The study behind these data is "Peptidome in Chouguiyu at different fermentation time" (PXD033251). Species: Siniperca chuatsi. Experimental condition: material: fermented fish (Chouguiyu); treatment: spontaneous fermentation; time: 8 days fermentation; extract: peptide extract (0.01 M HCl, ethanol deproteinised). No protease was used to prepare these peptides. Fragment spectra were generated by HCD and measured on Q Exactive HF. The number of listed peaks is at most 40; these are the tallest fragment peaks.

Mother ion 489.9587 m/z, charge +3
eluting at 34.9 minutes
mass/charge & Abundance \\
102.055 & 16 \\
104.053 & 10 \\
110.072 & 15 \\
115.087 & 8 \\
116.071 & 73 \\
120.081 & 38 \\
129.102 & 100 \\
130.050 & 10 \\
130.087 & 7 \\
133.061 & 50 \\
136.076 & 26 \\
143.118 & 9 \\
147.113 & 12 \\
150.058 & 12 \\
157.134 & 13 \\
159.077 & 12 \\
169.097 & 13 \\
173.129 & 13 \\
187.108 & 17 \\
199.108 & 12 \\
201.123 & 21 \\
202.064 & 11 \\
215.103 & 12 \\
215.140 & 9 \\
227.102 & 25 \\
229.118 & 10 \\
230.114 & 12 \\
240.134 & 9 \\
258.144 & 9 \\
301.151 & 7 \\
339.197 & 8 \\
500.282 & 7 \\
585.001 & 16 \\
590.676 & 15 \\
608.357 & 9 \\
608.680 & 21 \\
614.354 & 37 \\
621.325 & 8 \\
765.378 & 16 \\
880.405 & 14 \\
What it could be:
1. TGAAKAVGKVIPELN | 0.90
Share of listed intensity explained: 15% | Bonds covered: 5 of 14 | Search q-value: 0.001 | Source protein: Glyceraldehyde-3-phosphate dehydrogenase (D7RF66) | Measured neutral mass: 1466.854 Da | Order not fixed by the main ion series: T1-G2, K5-A6, V7-L14
Fragment annotation: 133.061 [y1], 159.077 [b2], 230.114 [b3], 301.151 [b4], 500.282 [b6], 229.118 [y2-NH3], 102.055 [imm. E]